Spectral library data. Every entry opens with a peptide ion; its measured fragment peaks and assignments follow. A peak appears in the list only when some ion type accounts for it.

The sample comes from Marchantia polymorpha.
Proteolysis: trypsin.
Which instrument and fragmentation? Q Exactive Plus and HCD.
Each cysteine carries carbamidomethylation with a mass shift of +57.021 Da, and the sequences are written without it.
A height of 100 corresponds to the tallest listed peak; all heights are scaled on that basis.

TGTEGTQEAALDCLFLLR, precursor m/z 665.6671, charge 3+
101.071	17	imm. Q
102.055	18	imm. E
120.080	43	imm. F
133.042	20	imm. C(cam)
158.092	14	y1-NH3
175.118	43	y1
201.122	16	internal LD-CO
229.118	16	internal LD
242.111	7	b3-H2O
246.126	13	internal CL-CO
258.108	13	internal QE
274.121	12	internal CL
276.064	9	internal DC
288.201	29	y2
300.153	15	internal ALD
329.141	10	internal QEA
389.147	16	internal LDC
401.284	36	y3
529.218	10	b6-H2O
548.353	90	y4
657.288	7	b7-H2O
661.437	42	y5
786.319	20	b8-H2O
804.330	26	b8
821.465	57	y6
857.364	20	b9-H2O
875.361	19	b9
928.386	26	b10-H2O
936.490	100	y7
946.398	28	b10
1049.569	30	y8
1120.610	26	y9
How sure: high

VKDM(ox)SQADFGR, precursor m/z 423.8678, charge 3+
101.071	19	imm. Q
112.087	9	imm. R-NH3
120.081	39	imm. F
158.091	14	y1-NH3
175.118	44	y1
215.113	9	y2-NH3
228.170	7	b2
232.139	34	y2
289.134	5	b5^2+
338.166	5	y6-H2O^2+
343.194	5	b3
362.181	5	y3-NH3
379.207	100	y3
391.162	5	internal KDM(ox)
477.214	7	y4-NH3
490.234	6	b4
494.234	72	y4
511.218	4	b9-NH3^2+
553.766	7	y10-CH4SO^2+
565.270	60	y5
577.250	14	y10-NH3^2+
585.762	12	y10^2+
676.302	17	y6-NH3
693.335	5	y6
705.327	4	b6
780.356	5	y7
How sure: high